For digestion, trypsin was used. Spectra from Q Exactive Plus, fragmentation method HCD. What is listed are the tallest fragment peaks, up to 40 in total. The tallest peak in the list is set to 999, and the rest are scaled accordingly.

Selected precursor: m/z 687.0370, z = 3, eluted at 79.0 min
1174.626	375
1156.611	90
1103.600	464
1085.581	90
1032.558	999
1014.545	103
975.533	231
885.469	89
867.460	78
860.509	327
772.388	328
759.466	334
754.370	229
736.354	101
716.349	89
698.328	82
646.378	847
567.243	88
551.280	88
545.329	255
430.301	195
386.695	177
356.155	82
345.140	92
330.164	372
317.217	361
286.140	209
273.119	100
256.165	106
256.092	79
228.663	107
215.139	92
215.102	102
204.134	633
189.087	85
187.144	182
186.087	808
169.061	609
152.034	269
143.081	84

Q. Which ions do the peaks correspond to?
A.
143.081 int(AA)
169.061 b2-NH3
186.087 b2
187.144 int(TI-CO)
189.087 int(ST)
204.134 y2
215.102 int(DV)
215.139 int(TI)
256.092 b3-NH3
256.165 int(ALA)
273.119 b3
286.140 int(DVA)
317.217 y3
330.164 int(TID)
345.140 int(AGDT)
356.155 b4-H2O
430.301 y4
545.329 y5
646.378 y6
754.370 b8-H2O
759.466 y7
772.388 b8
860.509 y8
867.460 b9-H2O
885.469 b9
975.533 y9
1014.545 y10-H2O
1032.558 y10
1085.581 y11-H2O
1103.600 y11
1156.611 y12-H2O
1174.626 y12

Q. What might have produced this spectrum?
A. GQSTIDVALAAGDTITDLLGK, probability 0.99

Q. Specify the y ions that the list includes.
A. y2, y3, y4, y5, y6, y7, y8, y9, y10, y11 and y12.

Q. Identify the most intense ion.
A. m/z 1032.558 is labelled y10, which refers to the last 10 residues (GDTITDLLGK), charge 1+.

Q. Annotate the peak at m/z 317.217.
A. m/z 317.217 is labelled y3, which refers to the last 3 residues (LGK), charge 1+.

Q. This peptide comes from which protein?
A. Flagellin FljK (fljK, P18913), residues 72 to 92 (other genes whose proteins hold it: 3).